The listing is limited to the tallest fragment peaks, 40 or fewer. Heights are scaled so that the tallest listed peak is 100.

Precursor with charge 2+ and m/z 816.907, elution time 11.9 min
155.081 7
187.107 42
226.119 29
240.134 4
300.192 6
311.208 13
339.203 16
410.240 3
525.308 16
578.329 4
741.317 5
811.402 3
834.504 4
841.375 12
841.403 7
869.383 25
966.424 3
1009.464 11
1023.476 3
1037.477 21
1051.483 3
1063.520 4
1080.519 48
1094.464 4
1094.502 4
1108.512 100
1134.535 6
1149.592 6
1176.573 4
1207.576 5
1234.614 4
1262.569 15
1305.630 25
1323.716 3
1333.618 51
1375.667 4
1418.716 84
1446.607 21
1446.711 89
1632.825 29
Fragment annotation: 1108.512 is b12 | 1446.711 is b16 | 1333.618 is b15 | 187.107 is y2 | 226.119 is internal GAP | 1305.630 is a15 | 869.383 is b9 | 1037.477 is b11 | 525.308 is y6 | 339.203 is internal PGAL | 1262.569 is b14 | 155.081 is b2 | 300.192 is y3 | 741.317 is b7 | 240.134 is internal APA | 966.424 is b10
Best match: GPDEADRGAPAAPGALPA - almost certain
Modifications: none
Calculated mass: 1631.7903 Da
Share of listed intensity explained: 61%
Bond coverage: 9 of 17
Species: Homo sapiens
Stretches of unproven order: G1-P2, D3-R7, G8-A9, P13-G14, P17-A18

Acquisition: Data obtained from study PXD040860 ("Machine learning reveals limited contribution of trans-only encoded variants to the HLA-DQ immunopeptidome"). Sample: Homo sapiens. HLA-DQ-bound peptides were purified with an HLA-DQ-specific antibody from 16 HLA-homozygous B lymphoblastoid cell lines covering 14 frequent HLA-DQ molecules. The data were used to train and evaluate a peptide presentation predictor and to test whether trans-only HLA-DQ alpha/beta variants contribute to the HLA-DQ immunopeptidome. Each cell line's eluate was fractionated by reversed-phase HPLC, and each fraction was run separately. Conditions of this sample: run type: fraction series; strain: IHW09090; material: HLA-homozygous B lymphoblastoid cells; medium: RPMI with 15% fetal bovine serum and sodium pyruvate; extract: HLA-DQ-bound peptides (SPVL3 antibody affinity eluate); fraction: RP-HPLC fraction 18. Keep in mind that nobody digested this sample with a protease before measuring it. The experiment used TripleTOF 5600 as its mass spectrometer.